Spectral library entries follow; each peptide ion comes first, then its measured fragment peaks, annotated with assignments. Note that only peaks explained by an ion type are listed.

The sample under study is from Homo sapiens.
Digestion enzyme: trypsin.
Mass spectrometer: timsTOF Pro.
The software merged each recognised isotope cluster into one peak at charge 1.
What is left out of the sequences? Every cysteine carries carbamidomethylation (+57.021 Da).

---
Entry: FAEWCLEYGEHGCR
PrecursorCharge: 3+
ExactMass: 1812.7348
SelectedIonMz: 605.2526
ms2:
  348.155: 17.4  # b3
  392.171: 36.6  # y3
  529.232: 35.8  # y4
  715.295: 53.7  # y6
  878.358: 50.6  # y7
  1007.401: 44.7  # y8
  1120.493: 17.4  # y9
  1280.519: 100.0  # y10
  1466.585: 33.7  # y11
  1577.634: 24.4  # y12-H2O
  1595.646: 27.4  # y12
  1666.671: 26.3  # y13
Reliability: firm

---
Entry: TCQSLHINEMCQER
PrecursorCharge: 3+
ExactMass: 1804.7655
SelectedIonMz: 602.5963
ms2:
  338.183: 18.1  # internal-SLH
  376.128: 8.6  # internal-CQS
  390.143: 8.4  # b3
  592.255: 27.3  # y4
  723.296: 13.9  # y5
  727.312: 13.4  # b6
  852.338: 9.1  # y6
  966.381: 26.5  # y7
  1079.460: 9.4  # y8
  1329.606: 19.9  # y10
  1416.640: 45.6  # y11
  1527.679: 100.0  # y12-NH3
  1544.698: 53.5  # y12
  1704.742: 9.8  # y13
  1805.788: 73.6  # p
Reliability: firm

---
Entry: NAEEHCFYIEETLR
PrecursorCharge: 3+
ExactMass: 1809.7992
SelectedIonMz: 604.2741
ms2:
  389.250: 11.3  # y3
  518.293: 44.8  # y4
  629.333: 10.6  # y5-H2O
  647.336: 100.0  # y5
  711.787: 4.8  # b11(2+)
  741.258: 10.7  # b6
  760.423: 80.5  # y6
  848.887: 19.0  # y13(2+)
  860.336: 14.2  # a7
  888.335: 16.9  # b7
  923.482: 17.8  # y7
  1023.397: 26.7  # a8
  1034.376: 5.9  # b8-NH3
  1051.397: 23.0  # b8
  1367.641: 19.5  # y10
  1478.684: 5.8  # y11-H2O
  1496.689: 13.1  # y11
  1608.719: 8.0  # y12-NH3
Reliability: firm